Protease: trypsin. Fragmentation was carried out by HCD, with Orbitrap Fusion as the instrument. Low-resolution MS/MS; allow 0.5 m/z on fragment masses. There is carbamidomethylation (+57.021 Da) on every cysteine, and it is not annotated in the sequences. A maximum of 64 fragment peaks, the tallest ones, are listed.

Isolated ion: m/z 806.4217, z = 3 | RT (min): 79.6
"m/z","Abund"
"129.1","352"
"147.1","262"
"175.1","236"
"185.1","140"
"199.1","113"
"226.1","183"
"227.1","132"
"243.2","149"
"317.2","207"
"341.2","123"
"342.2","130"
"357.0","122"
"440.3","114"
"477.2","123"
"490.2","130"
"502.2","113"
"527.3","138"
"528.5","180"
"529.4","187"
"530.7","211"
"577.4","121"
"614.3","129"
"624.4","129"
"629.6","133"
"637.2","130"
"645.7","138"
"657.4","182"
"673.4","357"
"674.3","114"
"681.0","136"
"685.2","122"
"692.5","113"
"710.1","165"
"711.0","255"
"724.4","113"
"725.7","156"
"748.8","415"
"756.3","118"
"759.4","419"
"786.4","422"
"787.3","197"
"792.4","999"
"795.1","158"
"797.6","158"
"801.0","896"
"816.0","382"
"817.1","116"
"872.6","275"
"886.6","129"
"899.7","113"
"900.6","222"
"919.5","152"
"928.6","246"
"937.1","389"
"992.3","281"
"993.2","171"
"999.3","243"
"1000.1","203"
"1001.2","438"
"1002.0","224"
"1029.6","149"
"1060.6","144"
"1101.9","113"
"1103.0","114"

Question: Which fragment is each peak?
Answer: 147.1 [y(1) +K], 317.2 [y(3) +AV], 886.6 [y(9)], 1060.6 [y(11) +SS], 530.7 [y(11)²⁺], 673.4 [y(14)²⁺ +VAD], 759.4 [y(16)²⁺ +AT], 816.0 [y(17)²⁺ +I], 872.6 [y(18)²⁺ +L], 937.1 [y(19)²⁺ +E], 1001.2 [y(20)²⁺ +Q], 748.8 [y(22)³⁺ +NK], 175.1 [b(1) +[Carbamyl]-M], 795.1 [b(15)²⁺], 129.1 [y(1)-H2O], 786.4 [b(15)-H2O²⁺ or b(15)-NH3²⁺]

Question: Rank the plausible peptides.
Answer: [Carbamyl]-MNKQELIATVADSSGLARGDAVK (confidence 0.85)

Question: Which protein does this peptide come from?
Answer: HU family DNA-binding protein (N4G62_11200, A0ABU5LRQ9, Sphingomonas sanguinis), residues 6 to 28; number of other genes with the same peptide: 1.

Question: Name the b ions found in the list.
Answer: b1 and b15.

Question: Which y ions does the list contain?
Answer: y1, y3, y9, y11, y14, y16, y17, y18, y19, y20 and y22.